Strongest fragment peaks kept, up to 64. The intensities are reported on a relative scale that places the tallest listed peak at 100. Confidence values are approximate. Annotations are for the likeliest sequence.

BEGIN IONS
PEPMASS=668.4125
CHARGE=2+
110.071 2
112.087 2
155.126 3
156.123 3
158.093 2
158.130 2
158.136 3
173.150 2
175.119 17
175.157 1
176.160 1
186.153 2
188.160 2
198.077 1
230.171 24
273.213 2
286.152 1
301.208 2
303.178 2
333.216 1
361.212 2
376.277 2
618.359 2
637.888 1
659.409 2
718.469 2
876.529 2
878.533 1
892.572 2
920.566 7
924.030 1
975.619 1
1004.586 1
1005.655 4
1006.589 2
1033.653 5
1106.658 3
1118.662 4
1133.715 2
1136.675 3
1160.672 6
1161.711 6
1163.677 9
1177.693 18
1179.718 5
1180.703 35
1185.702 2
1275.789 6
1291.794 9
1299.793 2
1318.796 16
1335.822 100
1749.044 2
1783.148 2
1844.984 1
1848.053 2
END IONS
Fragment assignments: 175.119: y1+, 303.178: y2+, 618.359: y5+, 975.619: y6+, 361.212: b1+, 718.469: b2+, 920.566: b4+, 1033.653: b5+, 1161.711: b6+, 158.093: y1-NH3+, 286.152: y2-NH3+, 333.216: a1+, 892.572: a4+, 1005.655: a5+, 1133.715: a6+, 659.409: prec-H2O++, 1335.822: prec+, 112.087: immonium R-NH3, 230.171: whole tag
Top hit: (tmt)-MK(tmt)TTIQR
Match probability: 90%
Not ruled out: none found
Molecular formula: C52[13C]8H108N14[15N]2O15S
Mass error: -0.4 ppm
Protein: ATP-dependent 6-phosphofructokinase, platelet type (PFKP, Q01813)
Taxon: Homo sapiens
Residues the ladder does not order: none

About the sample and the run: Sample source (organism): Homo sapiens. The sample: strain: iPSC line with NKX2-1 GFP and SFTPC tdTomato reporters; material: iPSC-derived alveolar epithelial type 2 cells; genotype: doxycycline-inducible KRAS G12D in AAVS1; extract: whole proteome; tmt mix: doxycycline vs vehicle. Enzymatic digestion was performed using trypsin. The measurements were made on Q Exactive HF-X. Peaks come from MaxQuant's processed lists, in which most multiply charged fragments are given as 1+.